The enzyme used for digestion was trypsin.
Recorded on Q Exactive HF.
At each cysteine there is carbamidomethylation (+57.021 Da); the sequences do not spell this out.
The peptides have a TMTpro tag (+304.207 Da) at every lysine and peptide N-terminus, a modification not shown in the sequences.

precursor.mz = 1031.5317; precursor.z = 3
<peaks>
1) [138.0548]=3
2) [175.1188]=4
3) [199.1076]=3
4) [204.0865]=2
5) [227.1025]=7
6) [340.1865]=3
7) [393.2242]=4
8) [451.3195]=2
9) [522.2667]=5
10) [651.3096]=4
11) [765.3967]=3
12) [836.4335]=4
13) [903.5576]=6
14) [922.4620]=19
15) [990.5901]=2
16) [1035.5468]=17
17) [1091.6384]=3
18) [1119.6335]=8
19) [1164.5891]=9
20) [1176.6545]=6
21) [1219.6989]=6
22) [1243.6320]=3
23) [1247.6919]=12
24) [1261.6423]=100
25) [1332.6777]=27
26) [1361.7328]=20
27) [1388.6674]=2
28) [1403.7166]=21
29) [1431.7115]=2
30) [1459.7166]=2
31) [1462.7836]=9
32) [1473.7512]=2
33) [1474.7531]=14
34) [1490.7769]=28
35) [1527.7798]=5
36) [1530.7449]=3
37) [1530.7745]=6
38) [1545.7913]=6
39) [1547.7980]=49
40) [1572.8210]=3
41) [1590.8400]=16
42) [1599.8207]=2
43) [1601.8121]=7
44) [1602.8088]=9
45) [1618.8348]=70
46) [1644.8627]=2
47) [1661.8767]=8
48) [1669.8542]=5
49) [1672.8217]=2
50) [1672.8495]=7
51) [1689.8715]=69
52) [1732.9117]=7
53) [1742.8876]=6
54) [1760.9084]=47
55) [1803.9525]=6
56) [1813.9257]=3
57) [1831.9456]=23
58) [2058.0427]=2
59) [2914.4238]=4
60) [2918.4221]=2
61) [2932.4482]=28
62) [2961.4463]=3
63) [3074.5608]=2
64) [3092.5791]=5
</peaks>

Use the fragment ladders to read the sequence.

Precursor neutral mass is 3091.573 Da (m/z 1031.5317, charge state 3+).

Stepping through the y ions from the C-terminus, beginning from water plus a proton (19.018):
y1 175.1188: +156.1010 = R
y3 393.2242: +218.1054 = a gap, perhaps A + F
y4 522.2667: +129.0425 = E
y5 651.3096: +129.0429 = E
y(n) 922.4620: +271.1524 = a gap, left open
y(n) 1035.5468: +113.0848 = L/I
y(n) 1164.5891: +129.0423 = E
y(n) 1261.6423: +97.0532 = P
y(n) 1332.6777: +71.0354 = A
y(n) 1403.7166: +71.0389 = A
y(n) 1474.7531: +71.0365 = A
y(n) 1545.7913: +71.0382 = A
y(n) 1602.8088: +57.0175 = G
MH+ minus the last y ion: 1489.77 = a gap, left open

b ladder as read from the N-terminus, with a proton (1.007) as the base:
b(n) 903.5576: +902.5503 = a gap, left open
b(n) 990.5901: +87.0325 = S
b(n) 1119.6335: +129.0434 = E
b(n) 1176.6545: +57.0210 = G
b(n) 1247.6919: +71.0374 = A
b(n) 1361.7328: +114.0409 = N
b(n) 1490.7769: +129.0441 = E
b(n) 1547.7980: +57.0211 = G
b(n) 1618.8348: +71.0368 = A
b(n) 1689.8715: +71.0367 = A
b(n) 1760.9084: +71.0369 = A
b(n) 1831.9456: +71.0372 = A
b(n) 2058.0427: +226.0971 = a gap, perhaps E + P

These singly charged ions give only part of the sequence: <gap 902.5503>SEGANEGAAAAPEL<gap 271.1524>EE<gap 218.1054>R. L stands for leucine or isoleucine, which have the same mass.

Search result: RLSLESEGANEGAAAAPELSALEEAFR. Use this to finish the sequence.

Gap 902.5503 -> [TMTpro]-RLSLE (902.551)
Gap 271.1524 -> SAL (271.153)
Gap 218.1054 -> AF (218.106)
Total: 3091.575 Da calculated, 3091.573 Da from the precursor.

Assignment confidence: 99%
Annotated peaks:
1261.6423: y11
1618.8348: b13
1689.8715: b14
1547.7980: b12
1760.9084: b15
1490.7769: b11
1332.6777: y12
1831.9456: b16
1403.7166: y13
1361.7328: b10
922.4620: y8
1035.5468: y9
1590.8400: a13
1474.7531: y14
1247.6919: b9
1462.7836: a11
1602.8088: y16
1164.5891: y10
1119.6335: b7
1661.8767: a14
227.1025: PE internal
1672.8495: b14-NH3
1601.8121: b13-NH3
1732.9117: a15
1803.9525: a16
1176.6545: b8
1742.8876: b15-H2O
1545.7913: y15
903.5576: b5
1530.7745: b12-NH3
1219.6989: a9
3092.5791: precursor
522.2667: y4
1527.7798: y15-H2O
836.4335: b14-H2O^2
175.1188: y1
651.3096: y5
393.2242: y3
1813.9257: b16-H2O
765.3967: b12-H2O^2
199.1076: PE-CO internal
340.1865: PEL internal
1243.6320: y11-H2O
1091.6384: a7
2058.0427: b18
990.5901: b6
1473.7512: b11-NH3